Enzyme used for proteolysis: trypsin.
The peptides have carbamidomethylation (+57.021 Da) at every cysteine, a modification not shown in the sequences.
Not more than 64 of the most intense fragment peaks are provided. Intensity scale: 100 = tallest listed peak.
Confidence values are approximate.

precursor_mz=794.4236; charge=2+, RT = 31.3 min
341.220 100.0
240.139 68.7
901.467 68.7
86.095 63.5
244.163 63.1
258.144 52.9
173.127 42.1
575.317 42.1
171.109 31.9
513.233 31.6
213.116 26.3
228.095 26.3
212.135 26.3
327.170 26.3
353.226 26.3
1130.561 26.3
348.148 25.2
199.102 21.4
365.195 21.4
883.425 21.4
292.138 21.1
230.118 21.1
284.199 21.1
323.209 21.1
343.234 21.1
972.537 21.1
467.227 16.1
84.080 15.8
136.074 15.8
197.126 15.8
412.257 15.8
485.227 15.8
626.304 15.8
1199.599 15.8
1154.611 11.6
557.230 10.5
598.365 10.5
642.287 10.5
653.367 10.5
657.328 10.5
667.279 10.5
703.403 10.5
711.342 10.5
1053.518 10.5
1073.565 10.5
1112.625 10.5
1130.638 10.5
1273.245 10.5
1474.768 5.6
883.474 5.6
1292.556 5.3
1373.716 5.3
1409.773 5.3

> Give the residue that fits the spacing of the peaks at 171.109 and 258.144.
The residue matching the gap of 87.035 is serine (S), residue mass 87.032.

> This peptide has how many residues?
The peptide has 16 residues.

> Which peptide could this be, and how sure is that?
IGSISGTAPTQGELEK
P(correct): 99%

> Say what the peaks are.
84.08 = Imm-K-NH3, 86.10 = Imm-L/I, 171.11 = b2, 230.12 = int(GTA), 240.14 = b3-H2O, 258.14 = b3, 327.17 = int(PTQ), 353.23 = b4-H2O, 513.23 = int(PTQGE), 575.32 = y5, 657.33 = y13-NH3(2+), 883.47 = y8-H2O, 901.47 = y8, 972.54 = y9, 1053.52 = b12-NH3, 1073.57 = y10, 1130.56 = y11, 1199.60 = b13, 1474.77 = y15

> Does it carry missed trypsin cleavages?
Missed cleavages: none.

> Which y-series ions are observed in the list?
y5, y8, y9, y10, y11 and y15.